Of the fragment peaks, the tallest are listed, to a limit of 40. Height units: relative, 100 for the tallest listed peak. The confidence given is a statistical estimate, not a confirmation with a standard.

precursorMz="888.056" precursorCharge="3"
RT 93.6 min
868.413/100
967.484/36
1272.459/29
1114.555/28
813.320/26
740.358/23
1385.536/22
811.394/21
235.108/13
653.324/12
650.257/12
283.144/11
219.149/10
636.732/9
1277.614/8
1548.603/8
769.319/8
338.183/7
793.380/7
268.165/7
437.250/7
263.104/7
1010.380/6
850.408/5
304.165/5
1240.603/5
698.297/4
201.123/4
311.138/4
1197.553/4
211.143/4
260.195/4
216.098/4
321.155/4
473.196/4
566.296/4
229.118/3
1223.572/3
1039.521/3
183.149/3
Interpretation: DFSYHYPSC[+57.0215]DLYFVGASSEVYR
Conf.: secure
Elemental formula: C122H164N28O38S
Calculated monoisotopic mass: 2661.1482 Da
Intensity explained: 87%
Backbone bonds with an ion: 14 of 21
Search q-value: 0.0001
Taxon: Homo sapiens
Precursor neutral mass: 2661.146 Da
Residues the ladder does not order: D1-F2, S3-H5, P7-D10, Y21-R22
Ions assigned: 201.12 [int(DL-CO)], 216.10 [int(GAS)], 229.12 [int(DL)], 235.11 [a2], 263.10 [b2], 283.14 [int(YF-CO)], 304.17 [int(FVG)], 311.14 [int(YF)], 321.16 [y2-NH3], 338.18 [y2], 437.25 [y3], 566.30 [y4], 636.73 [b10²⁺], 650.26 [b5], 653.32 [y5], 740.36 [y6], 793.38 [y7-H2O], 811.39 [y7], 813.32 [b6], 850.41 [y8-H2O], 868.41 [y8], 967.48 [y9], 1114.56 [y10], 1272.46 [b10], 1277.61 [y11], 1385.54 [b11], 1548.60 [b12]

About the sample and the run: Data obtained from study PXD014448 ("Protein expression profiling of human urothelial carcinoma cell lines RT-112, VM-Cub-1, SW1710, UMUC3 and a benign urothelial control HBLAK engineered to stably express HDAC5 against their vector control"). Derived from Homo sapiens. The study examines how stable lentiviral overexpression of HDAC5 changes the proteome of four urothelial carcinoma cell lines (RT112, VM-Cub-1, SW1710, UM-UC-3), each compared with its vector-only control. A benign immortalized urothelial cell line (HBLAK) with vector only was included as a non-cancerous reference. Experimental condition: strain: VM-CUB-1; material: cultured cells; genotype: empty vector control; health: urothelial carcinoma; medium: DMEM GlutaMAX with 10% fetal calf serum. The sample was digested using trypsin. MS2 spectra: HCD, acquired on Q Exactive.